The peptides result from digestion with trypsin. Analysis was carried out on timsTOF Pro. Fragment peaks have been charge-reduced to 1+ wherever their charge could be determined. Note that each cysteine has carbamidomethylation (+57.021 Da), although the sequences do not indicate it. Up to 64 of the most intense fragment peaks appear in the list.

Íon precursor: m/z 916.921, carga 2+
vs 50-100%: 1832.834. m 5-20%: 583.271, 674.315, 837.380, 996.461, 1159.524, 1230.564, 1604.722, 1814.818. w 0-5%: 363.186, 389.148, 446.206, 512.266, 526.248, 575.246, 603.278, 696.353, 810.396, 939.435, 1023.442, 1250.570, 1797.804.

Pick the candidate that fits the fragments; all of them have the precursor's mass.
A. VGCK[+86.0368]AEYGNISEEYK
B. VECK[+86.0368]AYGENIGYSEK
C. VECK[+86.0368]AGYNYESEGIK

Candidate B.

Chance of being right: 90%
Annotation:
363.186 y3
389.148 b3
446.206 internal CK[+86.0368]A
526.248 y4
575.246 internal ECK[+86.0368]A
583.271 y5
603.278 b4
674.315 b5
696.353 y6
810.396 y7
837.380 b6
939.435 y8
996.461 y9
1023.442 b8
1159.524 y10
1230.564 y11
1250.570 b10
1604.722 y13
1832.834 p